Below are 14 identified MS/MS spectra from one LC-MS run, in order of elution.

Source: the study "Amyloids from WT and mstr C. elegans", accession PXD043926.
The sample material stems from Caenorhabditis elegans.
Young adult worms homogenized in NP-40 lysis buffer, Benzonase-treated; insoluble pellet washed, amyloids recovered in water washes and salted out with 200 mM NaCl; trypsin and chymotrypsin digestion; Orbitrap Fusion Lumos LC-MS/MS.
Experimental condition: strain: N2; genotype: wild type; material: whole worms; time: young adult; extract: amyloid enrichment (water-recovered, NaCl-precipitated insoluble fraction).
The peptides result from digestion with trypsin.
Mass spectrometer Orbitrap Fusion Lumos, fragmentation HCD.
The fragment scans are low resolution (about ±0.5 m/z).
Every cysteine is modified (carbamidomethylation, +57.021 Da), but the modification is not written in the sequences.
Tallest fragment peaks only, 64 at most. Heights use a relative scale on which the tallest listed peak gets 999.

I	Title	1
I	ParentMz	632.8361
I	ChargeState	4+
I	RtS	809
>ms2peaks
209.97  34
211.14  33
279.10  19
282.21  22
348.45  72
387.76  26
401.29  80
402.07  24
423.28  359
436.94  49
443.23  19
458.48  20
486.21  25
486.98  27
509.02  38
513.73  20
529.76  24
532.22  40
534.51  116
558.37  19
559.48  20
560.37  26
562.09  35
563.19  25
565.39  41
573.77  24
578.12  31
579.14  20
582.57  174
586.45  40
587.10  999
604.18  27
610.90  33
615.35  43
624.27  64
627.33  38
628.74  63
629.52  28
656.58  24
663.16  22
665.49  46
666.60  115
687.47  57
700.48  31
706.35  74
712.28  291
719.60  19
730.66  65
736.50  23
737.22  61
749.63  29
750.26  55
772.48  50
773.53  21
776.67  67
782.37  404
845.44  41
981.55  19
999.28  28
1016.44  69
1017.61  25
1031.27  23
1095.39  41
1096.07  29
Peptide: ALPIHTSAGHAVTQKPSSTTTTGKH (fairly high, 90%)
Modifications: none
Mass error: +0.4 ppm
Backbone bonds with an ion: 7 of 24
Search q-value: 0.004
From protein: Stress-induced protein 1 (sip-1, Q20363)
Residues: 135-159
Species: Caenorhabditis elegans
Neutral mass: 2527.315 Da
Order taken from the database: A1-L2, T6-H10, A11-V12, T13-K15, P16-H25
Matched peaks: 282.21 b3; 532.22 b5; 615.35 b6-H2O; 666.60 y20+++; 687.47 y13++; 712.28 y21+++; 772.48 y15++; 782.37 y23+++; 1016.44 y10; 1017.61 y10 M+1

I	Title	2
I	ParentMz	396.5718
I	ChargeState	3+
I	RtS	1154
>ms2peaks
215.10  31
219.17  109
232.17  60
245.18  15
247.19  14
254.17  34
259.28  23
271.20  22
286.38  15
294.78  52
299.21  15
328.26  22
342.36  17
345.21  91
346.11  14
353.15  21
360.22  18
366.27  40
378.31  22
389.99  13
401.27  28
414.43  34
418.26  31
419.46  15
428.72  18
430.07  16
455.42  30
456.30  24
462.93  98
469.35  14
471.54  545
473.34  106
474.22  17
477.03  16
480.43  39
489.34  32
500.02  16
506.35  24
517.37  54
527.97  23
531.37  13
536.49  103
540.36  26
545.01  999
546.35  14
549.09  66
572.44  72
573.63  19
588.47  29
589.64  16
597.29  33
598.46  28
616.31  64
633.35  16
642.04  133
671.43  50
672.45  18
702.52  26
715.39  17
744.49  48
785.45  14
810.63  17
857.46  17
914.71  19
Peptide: VFNRVVQIGR (high, 99%)
Modifications: none
Mass error: +0.1 ppm
Backbone bonds with an ion: 8 of 9
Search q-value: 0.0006
From protein: Large ribosomal subunit protein eL14 (rpl-14, Q9XVE9)
Residues: 2-11
Species: Caenorhabditis elegans
Neutral mass: 1186.694 Da
Order taken from the database: G9-R10
Matched peaks: 215.10 y2-NH3; 219.17 a2; 232.17 y2; 259.28 b4++; 328.26 y3-NH3; 345.21 y3; 414.43 y7++; 462.93 y8-NH3++; 471.54 y8++; 473.34 y4; 474.22 y4 M+1; 489.34 a4; 517.37 b4; 536.49 y9-NH3++; 545.01 y9++; 572.44 y5; 573.63 y5 M+1; 616.31 b5; 671.43 y6; 672.45 y6 M+1

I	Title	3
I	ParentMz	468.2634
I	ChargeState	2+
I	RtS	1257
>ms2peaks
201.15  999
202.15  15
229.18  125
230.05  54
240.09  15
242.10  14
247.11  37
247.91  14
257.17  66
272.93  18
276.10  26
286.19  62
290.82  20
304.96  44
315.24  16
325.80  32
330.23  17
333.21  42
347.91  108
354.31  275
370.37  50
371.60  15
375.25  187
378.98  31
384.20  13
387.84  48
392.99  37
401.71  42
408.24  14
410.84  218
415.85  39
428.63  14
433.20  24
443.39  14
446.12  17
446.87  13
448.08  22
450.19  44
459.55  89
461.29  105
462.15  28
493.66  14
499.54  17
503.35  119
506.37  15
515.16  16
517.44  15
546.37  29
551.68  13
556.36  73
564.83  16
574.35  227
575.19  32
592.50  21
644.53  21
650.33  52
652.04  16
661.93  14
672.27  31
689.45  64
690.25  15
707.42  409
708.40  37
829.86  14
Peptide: DIGFKKLD (high, 99%)
Modifications: none
Mass error: -0.1 ppm
Backbone bonds with an ion: 6 of 7
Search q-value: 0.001
From protein: Small ribosomal subunit protein uS14 (rps-29, P90983)
Residues: 49-56
Species: Caenorhabditis elegans
Neutral mass: 934.512 Da
Order taken from the database: L7-D8
Matched peaks: 201.15 a2; 229.18 b2; 247.11 y2; 286.19 b3; 325.80 y5++; 354.31 y6++; 375.25 y3; 410.84 y7++; 433.20 b4; 459.55 precursor-H2O++; 503.35 y4; 650.33 y5; 707.42 y6; 708.40 y6 M+1

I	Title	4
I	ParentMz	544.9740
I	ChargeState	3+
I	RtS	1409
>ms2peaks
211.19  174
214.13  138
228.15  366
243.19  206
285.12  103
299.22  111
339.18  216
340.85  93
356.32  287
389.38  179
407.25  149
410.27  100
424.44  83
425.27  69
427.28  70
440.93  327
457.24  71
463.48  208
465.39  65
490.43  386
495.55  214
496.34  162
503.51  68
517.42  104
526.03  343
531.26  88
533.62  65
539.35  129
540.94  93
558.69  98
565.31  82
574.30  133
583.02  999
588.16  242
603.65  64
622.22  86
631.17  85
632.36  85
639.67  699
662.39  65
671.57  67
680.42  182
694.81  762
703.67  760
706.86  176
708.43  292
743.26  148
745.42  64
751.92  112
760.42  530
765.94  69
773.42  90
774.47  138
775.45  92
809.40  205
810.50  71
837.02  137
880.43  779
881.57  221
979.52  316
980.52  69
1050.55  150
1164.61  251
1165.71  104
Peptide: LNQINAVAEYKLTR (high, 99%)
Modifications: none
Mass error: +0.4 ppm
Backbone bonds with an ion: 10 of 13
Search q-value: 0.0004
Neutral mass: 1631.900 Da
Order taken from the database: K11-R14
Matched peaks: 228.15 b2; 339.18 b3-NH3; 340.85 y5++; 440.93 y7++; 490.43 y8++; 517.42 y4 or y9-NH3++; 526.03 y9++; 558.69 b10++; 565.31 b5-H2O; 583.02 y10++; 639.67 y11++; 662.39 y5-H2O; 680.42 y5; 703.67 y12++; 760.42 y13++; 809.40 y6; 810.50 y6 M+1; 880.43 y7; 881.57 y7 M+1; 979.52 y8; 980.52 y8 M+1; 1050.55 y9; 1164.61 y10; 1165.71 y10 M+1

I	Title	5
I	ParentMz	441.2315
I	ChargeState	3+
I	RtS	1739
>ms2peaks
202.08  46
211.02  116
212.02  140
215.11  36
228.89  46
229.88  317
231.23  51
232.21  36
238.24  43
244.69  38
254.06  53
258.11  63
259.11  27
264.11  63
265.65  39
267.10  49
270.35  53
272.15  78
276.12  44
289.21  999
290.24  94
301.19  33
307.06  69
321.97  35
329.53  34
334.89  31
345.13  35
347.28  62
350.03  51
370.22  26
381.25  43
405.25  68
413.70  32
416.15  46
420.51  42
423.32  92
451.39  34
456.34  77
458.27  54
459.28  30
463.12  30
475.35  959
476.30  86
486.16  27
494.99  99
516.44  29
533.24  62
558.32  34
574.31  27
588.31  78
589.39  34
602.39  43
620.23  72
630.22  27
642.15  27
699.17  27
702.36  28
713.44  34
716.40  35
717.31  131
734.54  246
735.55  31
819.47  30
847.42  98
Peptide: KFAWSNLWGGR (high, 99%)
Modifications: none
Mass error: -0.1 ppm
Backbone bonds with an ion: 7 of 10
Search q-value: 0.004
From protein: Cytochrome b-c1 complex subunit 7 (CELE_T02H6.11, Q9N5E4)
Residues: 24-34
Species: Caenorhabditis elegans
Neutral mass: 1320.673 Da
Order taken from the database: K1-F2, G9-R11
Matched peaks: 276.12 b2; 289.21 y3; 347.28 b3; 475.35 y4; 476.30 y4 M+1; 533.24 b4; 620.23 b5; 702.36 y6; 717.31 b6-NH3; 734.54 b6; 735.55 b6 M+1; 847.42 b7

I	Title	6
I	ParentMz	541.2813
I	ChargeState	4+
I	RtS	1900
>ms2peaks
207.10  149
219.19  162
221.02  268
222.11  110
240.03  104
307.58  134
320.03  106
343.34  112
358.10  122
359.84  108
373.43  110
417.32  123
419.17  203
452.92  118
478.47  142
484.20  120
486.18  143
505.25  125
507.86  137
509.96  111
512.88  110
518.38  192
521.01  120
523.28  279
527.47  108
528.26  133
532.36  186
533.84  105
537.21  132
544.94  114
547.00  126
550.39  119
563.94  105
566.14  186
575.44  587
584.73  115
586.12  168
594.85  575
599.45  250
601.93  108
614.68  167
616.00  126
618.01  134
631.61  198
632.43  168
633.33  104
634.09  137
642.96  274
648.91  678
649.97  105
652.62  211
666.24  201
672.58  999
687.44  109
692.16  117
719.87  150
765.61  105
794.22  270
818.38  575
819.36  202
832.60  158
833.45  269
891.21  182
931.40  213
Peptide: FAYGHGLIDEKIWNTLER (high, 99%)
Modifications: none
Mass error: +0.2 ppm
Backbone bonds with an ion: 12 of 17
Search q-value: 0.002
From protein: Serine carboxypeptidase ctsa-1.1 (ctsa-1.1, P52717)
Residues: 208-225
Species: Caenorhabditis elegans
Neutral mass: 2161.096 Da
Order taken from the database: E10-I12, L16-R18
Matched peaks: 219.19 b2; 417.32 y3; 518.38 y4; 575.44 y14+++; 594.85 y9++; 632.43 y5; 648.91 y16+++; 652.62 y10++; 672.58 y17+++; 765.61 y12++; 794.22 y13++; 818.38 y6; 819.36 y6 M+1; 891.21 y15++

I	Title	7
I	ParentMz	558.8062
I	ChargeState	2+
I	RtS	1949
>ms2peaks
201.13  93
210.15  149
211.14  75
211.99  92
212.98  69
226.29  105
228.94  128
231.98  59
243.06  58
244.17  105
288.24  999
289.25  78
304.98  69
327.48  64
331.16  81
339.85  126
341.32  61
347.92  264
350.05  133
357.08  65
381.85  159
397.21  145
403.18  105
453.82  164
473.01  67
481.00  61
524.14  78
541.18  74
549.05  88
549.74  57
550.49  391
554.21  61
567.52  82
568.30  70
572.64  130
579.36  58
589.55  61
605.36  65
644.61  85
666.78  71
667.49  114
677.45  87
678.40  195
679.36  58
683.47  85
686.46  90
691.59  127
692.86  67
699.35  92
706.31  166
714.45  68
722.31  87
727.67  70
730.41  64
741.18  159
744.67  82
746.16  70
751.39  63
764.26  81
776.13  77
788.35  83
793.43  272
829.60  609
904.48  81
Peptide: (pyro)-QVLDKFDLR (high, 99%)
Modifications: cyclisation to pyroglutamate on the N-terminus
Mass error: +0.3 ppm
Backbone bonds with an ion: 5 of 8
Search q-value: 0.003
From protein: Electron transfer flavoprotein-ubiquinone oxidoreductase, mitochondrial (let-721, Q11190)
Residues: 237-245
Species: Caenorhabditis elegans
Neutral mass: 1115.598 Da
Order taken from the database: Q1-V2, K5-F6, L8-R9
Matched peaks: 211.14 b2; 288.24 y2; 339.85 y5++; 397.21 y6++; 403.18 y3; 453.82 y7++; 678.40 y5; 679.36 y5 M+1; 714.45 b6; 793.43 y6; 829.60 b7

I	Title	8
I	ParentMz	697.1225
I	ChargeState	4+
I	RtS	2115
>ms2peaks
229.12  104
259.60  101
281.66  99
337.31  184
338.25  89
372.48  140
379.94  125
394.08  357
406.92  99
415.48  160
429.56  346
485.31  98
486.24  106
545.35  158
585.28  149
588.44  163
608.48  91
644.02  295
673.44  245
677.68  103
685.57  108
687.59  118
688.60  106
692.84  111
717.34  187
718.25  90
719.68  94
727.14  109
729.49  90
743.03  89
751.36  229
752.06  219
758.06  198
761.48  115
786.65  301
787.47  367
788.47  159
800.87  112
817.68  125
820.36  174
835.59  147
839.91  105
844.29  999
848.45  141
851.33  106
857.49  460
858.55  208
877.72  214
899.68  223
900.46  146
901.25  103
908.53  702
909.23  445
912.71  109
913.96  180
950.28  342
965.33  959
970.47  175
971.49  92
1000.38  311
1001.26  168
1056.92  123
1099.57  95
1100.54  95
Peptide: FRQIQLALENAEERAEVAENSLVR (high, 99%)
Modifications: none
Mass error: +3.2 ppm
Backbone bonds with an ion: 10 of 23
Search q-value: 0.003
From protein: Myosin-1 (myo-1, P02567)
Residues: 1903-1926
Species: Caenorhabditis elegans
Neutral mass: 2784.461 Da
Order taken from the database: F1-I4, N10-A11, E12-E16, V17-A18, N20-R24
Matched peaks: 337.31 b5++; 394.08 b6++; 429.56 b7++; 545.35 b4; 588.44 y5; 673.44 b5; 692.84 precursor-H2O++++; 717.34 y6; 718.25 y6 M+1; 751.36 y13++; 786.65 b6 or y14++; 844.29 y15++; 857.49 b7; 858.55 b7 M+1; 908.53 y16++; 950.28 b16++; 965.33 y17++; 970.47 b8; 971.49 b8 M+1; 1000.38 y18++; 1056.92 y19++; 1099.57 b9 or b19++

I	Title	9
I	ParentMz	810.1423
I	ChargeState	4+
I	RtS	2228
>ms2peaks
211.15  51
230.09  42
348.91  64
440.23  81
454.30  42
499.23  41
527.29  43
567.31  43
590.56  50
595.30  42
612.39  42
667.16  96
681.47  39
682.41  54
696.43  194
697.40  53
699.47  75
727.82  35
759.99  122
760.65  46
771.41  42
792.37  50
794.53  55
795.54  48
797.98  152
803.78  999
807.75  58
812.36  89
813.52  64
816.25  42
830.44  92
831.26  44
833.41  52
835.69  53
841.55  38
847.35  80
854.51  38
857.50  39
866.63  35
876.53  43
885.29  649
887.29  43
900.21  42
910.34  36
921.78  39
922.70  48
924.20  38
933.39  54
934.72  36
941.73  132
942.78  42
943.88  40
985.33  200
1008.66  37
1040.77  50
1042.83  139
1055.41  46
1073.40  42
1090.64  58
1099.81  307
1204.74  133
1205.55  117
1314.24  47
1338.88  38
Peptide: LGVDNLSMPINDSLYSWCTHTHPPVVER (high, 99%)
Modifications: only the fixed ones
Mass error: +0.6 ppm
Backbone bonds with an ion: 14 of 27
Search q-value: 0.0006
From protein: CAAX prenyl protease 1 homolog (fce-1, Q9XVE5)
Residues: 403-430
Species: Caenorhabditis elegans
Neutral mass: 3236.540 Da
Order taken from the database: L1-N5, P9-I10, Y15-S16, C18-H20, P23-R28
Matched peaks: 499.23 b5; 595.30 b6-NH3; 612.39 b6; 667.16 y11++; 681.47 b7-H2O; 682.41 b7-NH3; 696.43 y6; 697.40 y6 M+1; 699.47 b7; 759.99 y12++; 803.78 y20+++ or y13++; 812.36 b8-H2O; 830.44 b8; 831.26 b8 M+1; 833.41 y7; 847.35 y21+++; 885.29 y14++; 934.72 y8; 941.73 y15++; 985.33 y16++; 1040.77 b10; 1042.83 y17++; 1099.81 y18++; 1204.74 y20++

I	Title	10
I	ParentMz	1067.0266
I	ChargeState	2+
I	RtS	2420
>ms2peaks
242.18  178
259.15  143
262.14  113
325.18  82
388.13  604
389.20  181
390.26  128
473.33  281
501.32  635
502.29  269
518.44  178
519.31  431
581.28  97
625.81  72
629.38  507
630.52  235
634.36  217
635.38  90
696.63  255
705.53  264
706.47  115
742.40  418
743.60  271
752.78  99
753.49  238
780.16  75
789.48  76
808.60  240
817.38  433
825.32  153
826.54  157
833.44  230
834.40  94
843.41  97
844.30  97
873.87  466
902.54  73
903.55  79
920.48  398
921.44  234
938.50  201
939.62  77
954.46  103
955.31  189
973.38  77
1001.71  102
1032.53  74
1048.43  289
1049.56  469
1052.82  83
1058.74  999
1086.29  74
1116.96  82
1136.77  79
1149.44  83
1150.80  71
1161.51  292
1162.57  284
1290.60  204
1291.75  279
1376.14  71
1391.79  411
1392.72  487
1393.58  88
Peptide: (pyro)-QFELQLTELQSKADEQSR (high, 99%)
Modifications: cyclisation to pyroglutamate on the N-terminus
Mass error: +0.0 ppm
Backbone bonds with an ion: 14 of 17
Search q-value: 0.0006
From protein: Myosin-4 (unc-54, P02566)
Residues: 1260-1277
Species: Caenorhabditis elegans
Neutral mass: 2132.039 Da
Order taken from the database: Q1-F2, K12-A13, S17-R18
Matched peaks: 242.18 b2-NH3; 259.15 b2; 262.14 y2; 388.13 b3; 389.20 b3 M+1; 390.26 y3; 473.33 a4; 501.32 b4; 519.31 y4; 581.28 y10++; 629.38 b5; 630.52 b5 M+1; 634.36 y5; 635.38 y5 M+1; 696.63 y12++; 742.40 b6; 817.38 y14++; 826.54 b7-NH3; 833.44 y7; 834.40 y7 M+1; 843.41 b7; 873.87 y15++; 902.54 y8-H2O; 903.55 y8-NH3; 920.48 y8; 921.44 y8 M+1; 954.46 b8-H2O; 1048.43 y9; 1161.51 y10; 1290.60 y11; 1391.79 y12

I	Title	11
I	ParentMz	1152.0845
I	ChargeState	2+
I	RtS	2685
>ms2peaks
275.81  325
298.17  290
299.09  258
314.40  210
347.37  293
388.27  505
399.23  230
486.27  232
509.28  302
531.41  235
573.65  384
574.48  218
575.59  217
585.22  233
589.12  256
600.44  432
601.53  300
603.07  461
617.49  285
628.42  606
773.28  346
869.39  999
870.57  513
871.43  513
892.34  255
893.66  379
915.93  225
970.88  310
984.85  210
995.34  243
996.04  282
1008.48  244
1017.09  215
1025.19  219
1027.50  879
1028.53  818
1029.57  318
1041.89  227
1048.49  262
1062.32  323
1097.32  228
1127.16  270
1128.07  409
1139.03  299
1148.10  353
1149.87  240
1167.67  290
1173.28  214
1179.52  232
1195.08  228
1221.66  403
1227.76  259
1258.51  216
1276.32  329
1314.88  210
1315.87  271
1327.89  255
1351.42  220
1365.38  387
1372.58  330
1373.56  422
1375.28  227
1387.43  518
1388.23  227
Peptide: ALLAGFAGACGGMVGTPGDLVNVR (fairly high, 90%)
Modifications: only the fixed ones
Mass error: -0.8 ppm
Backbone bonds with an ion: 6 of 23
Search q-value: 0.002
From protein: Mitochondrial dicarboxylate carrier (slc-25a10, G5EE96)
Residues: 103-126
Species: Caenorhabditis elegans
Neutral mass: 2302.154 Da
Order taken from the database: A1-L3, A4-G11, G12-V14, G15-T16, P17-D19, L20-V21, N22-R24
Matched peaks: 298.17 b3; 388.27 y3; 600.44 y5; 869.39 y8; 870.57 y8 M+1; 1027.50 y10; 1258.51 b14-H2O; 1314.88 y13

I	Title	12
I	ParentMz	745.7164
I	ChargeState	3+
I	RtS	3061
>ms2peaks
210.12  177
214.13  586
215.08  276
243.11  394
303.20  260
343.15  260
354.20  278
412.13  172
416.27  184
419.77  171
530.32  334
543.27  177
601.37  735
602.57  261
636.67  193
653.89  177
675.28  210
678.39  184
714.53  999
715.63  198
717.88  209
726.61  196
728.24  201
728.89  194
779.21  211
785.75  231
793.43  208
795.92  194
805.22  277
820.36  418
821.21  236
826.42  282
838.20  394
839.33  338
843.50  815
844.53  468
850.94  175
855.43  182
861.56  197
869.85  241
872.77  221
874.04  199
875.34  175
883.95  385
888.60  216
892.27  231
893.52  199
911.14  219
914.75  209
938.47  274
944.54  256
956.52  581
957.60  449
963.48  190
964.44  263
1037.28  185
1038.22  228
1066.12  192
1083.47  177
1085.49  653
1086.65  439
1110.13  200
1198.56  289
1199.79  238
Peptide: NVESMNYAQIELELANLGVK (high, 99%)
Modifications: none
Mass error: +0.9 ppm
Backbone bonds with an ion: 12 of 19
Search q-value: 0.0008
From protein: Dihydrolipoyllysine-residue succinyltransferase component of 2-oxoglutarate dehydrogenase complex, mitochondrial (dlst-1, O45148)
Residues: 344-363
Species: Caenorhabditis elegans
Neutral mass: 2234.127 Da
Order taken from the database: N1-V2, S4-N6, Y7-Q9, G18-K20
Matched peaks: 214.13 b2; 303.20 y3; 343.15 b3; 412.13 b4-H2O; 416.27 y4; 530.32 y5; 543.27 y10++ or b5-H2O; 601.37 y6; 675.28 b6; 714.53 y7; 715.63 y7 M+1; 820.36 b7-H2O; 821.21 b7-H2O M+1; 826.42 y8-NH3; 838.20 y15++ or b7; 843.50 y8; 844.53 y8 M+1; 956.52 y9; 957.60 y9 M+1; 1037.28 b9; 1085.49 y10; 1086.65 y10 M+1; 1198.56 y11

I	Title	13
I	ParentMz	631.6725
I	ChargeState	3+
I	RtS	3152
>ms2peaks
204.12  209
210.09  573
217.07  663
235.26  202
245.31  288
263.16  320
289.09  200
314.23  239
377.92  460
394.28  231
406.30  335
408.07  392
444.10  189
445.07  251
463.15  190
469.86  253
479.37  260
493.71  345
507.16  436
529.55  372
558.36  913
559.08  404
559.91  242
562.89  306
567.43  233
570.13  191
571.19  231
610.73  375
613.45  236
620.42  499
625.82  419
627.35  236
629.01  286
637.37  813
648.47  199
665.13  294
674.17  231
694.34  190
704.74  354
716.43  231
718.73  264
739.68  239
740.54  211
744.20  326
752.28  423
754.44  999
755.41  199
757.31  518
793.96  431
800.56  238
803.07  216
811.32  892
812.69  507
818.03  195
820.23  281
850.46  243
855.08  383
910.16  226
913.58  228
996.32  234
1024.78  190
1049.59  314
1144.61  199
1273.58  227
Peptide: IMYVIPFSMGPVGGPLSK (fairly high, 90%)
Modifications: none
Mass error: +0.9 ppm
Backbone bonds with an ion: 7 of 17
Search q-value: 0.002
From protein: Phosphoenolpyruvate carboxykinase [GTP] (pck-2, O02286)
Residues: 169-186
Species: Caenorhabditis elegans
Neutral mass: 1891.996 Da
Order taken from the database: I1-Y3, P6-M9, P11-V12, P15-K18
Matched peaks: 217.07 a2; 377.92 y8++; 406.30 y9++; 408.07 b3; 444.10 y4; 507.16 b4; 558.36 y6; 570.13 b10++; 620.42 b5; 625.82 precursor-H2O+++; 637.37 y13++; 694.34 y14++; 716.43 b14-H2O++; 754.44 y8; 755.41 y8 M+1; 811.32 y9; 1273.58 y13

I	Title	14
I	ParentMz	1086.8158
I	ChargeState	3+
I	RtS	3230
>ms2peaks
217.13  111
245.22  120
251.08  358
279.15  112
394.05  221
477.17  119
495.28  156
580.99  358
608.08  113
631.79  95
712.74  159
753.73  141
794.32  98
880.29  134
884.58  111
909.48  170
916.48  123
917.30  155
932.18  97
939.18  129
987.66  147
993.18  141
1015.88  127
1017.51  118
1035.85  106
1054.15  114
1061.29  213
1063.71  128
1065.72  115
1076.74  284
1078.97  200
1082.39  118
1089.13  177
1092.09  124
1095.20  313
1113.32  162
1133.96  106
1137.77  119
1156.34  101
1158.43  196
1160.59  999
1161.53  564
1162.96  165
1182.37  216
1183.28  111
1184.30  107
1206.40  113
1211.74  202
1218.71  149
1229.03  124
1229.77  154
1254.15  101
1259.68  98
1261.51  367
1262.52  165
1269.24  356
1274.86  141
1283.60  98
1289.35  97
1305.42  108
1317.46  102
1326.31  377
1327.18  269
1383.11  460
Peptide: DYDTLDDSNIDRYTFYTPFYWQTYR (high, 99%)
Modifications: none
Mass error: +0.0 ppm
Backbone bonds with an ion: 10 of 24
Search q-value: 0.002
From protein: Uncharacterized protein (tag-18, Q22508)
Residues: 58-82
Species: Caenorhabditis elegans
Neutral mass: 3257.426 Da
Order taken from the database: D1-Y2, D6-I10, D11-Y13, T14-Y16, Y20-R25
Matched peaks: 251.08 a2; 279.15 b2; 394.05 b3; 477.17 b4-H2O; 495.28 b4; 580.99 y8++; 608.08 b5; 712.74 b12++ or y10++; 794.32 b13++; 884.58 y20+++; 916.48 y6; 1054.15 y15++; 1063.71 y7; 1160.59 y8; 1161.53 y8 M+1; 1162.96 b19-H2O++; 1261.51 y9; 1262.52 y9 M+1; 1326.31 y20++; 1383.11 y21++